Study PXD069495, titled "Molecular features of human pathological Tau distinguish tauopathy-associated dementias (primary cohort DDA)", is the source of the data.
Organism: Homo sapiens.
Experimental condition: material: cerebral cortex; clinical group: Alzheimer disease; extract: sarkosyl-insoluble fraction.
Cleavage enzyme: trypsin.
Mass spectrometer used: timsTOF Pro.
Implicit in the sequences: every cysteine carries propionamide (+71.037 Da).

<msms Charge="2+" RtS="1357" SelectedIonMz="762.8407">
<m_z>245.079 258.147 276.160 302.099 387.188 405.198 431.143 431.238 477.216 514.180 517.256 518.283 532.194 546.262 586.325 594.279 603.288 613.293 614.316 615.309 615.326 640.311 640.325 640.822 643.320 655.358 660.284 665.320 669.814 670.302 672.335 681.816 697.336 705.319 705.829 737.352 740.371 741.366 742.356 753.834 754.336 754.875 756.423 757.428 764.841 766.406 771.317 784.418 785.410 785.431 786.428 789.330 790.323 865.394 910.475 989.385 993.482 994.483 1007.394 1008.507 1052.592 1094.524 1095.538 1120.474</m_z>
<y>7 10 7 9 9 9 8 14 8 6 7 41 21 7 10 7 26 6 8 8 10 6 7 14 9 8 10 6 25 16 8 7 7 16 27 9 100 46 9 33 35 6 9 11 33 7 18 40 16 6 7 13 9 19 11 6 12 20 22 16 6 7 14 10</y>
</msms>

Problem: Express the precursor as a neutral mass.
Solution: Subtract 1.00728 from the m/z and multiply the result by 2: 1523.667 Da.

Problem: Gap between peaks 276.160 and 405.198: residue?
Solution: The peaks are 129.038 apart, matching glutamate (E) with residue mass 129.043.

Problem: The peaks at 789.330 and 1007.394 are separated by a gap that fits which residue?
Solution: A residue mass of 218.069, that of tryptophan (W) with dioxidation, matches the observed gap of 218.064.

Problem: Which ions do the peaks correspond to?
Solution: 276.160 [y2 +EK] | 405.198 [y3 +E] | 518.283 [y4 +I] | 865.394 [y6 +EW(+31.99)] | 993.482 [y7 +K] | 1094.524 [y8 +T] | 669.814 [y10 2+ +DE] | 705.319 [y11 2+ +A] | 302.099 [b3 +DAD] | 431.143 [b4 +E] | 532.194 [b5 +T] | 660.284 [b6 +K] | 789.330 [b7 +E] | 1007.394 [b8 +W(+31.99)] | 1120.474 [b9 +I] | 258.147 [y2-H2O] | 387.188 [y3-H2O] | 603.288 [y9-H2O 2+] | 514.180 [b5-H2O] | 771.317 [b7-H2O] | 989.385 [b8-H2O] | 753.834 [p-H2O 2+] | 754.336 [p-NH3 2+]

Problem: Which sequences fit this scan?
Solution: DADETKEW(+31.99)IEEK
Match confidence: fairly high, 90%
Competing matches: none